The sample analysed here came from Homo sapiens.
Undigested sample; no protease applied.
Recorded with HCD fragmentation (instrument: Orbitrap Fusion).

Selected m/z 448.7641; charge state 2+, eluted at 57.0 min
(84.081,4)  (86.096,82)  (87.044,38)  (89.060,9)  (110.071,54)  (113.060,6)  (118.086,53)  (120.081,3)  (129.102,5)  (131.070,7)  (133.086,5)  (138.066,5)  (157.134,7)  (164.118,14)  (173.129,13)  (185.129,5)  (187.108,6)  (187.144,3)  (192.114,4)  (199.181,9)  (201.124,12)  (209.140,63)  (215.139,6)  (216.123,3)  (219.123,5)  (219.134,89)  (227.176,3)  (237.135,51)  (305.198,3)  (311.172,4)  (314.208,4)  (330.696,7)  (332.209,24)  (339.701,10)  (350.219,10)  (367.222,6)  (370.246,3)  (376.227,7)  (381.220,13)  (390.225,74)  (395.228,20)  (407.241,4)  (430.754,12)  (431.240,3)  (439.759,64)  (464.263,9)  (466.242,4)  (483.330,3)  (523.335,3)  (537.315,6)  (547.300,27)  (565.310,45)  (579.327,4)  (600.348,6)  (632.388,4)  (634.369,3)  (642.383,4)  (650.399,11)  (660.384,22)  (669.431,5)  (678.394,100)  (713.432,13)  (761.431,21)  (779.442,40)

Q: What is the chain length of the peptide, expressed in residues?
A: 9 amino acid residues.

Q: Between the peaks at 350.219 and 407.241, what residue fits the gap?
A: Difference 57.022, in line with glycine (G) (residue mass 57.021).

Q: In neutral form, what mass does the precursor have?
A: Evaluating 2 × (m/z − 1.00728) gives 895.514 Da.

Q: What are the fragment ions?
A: 118.086: y_1 +V | 219.134: y_2 +T | 237.135: b_2 +HV | 350.219: b_3 +L | 407.241: b_4 +G | 464.263: b_5 +G | 565.310: b_6 +T | 678.394: b_7 +L | 339.701: b_7(2+) | 779.442: b_8 +T | 390.225: b_8(2+) | 201.124: y_2-18 | 314.208: y_3-18 | 642.383: y_7-18 | 219.123: b_2-18 | 332.209: b_3-18 | 330.696: b_7-18(2+) | 761.431: b_8-18 | 381.220: b_8-18(2+) | 209.140: a_2 | 537.315: a_6 | 650.399: a_7 | 439.759: parent-18(2+) | 187.144: internal TL-28 | 215.139: internal TL | 86.096: L/I immonium | 110.071: H immonium

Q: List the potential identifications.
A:
- HVLGGTLTV, 99%

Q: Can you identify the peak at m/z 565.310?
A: The peak at m/z 565.310 belongs to b_6, i.e. the first 6 residues (HVLGGT), charge 1+.

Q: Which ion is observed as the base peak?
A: The peak at m/z 678.394 is the ion b_7, which here means the first 7 residues (HVLGGTL), charge 1+.

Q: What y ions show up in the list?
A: y1 and y2.

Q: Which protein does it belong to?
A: Leucine-rich repeat and fibronectin type-III domain-containing protein 4 (LRFN4, Q6PJG9), residues 512 to 520.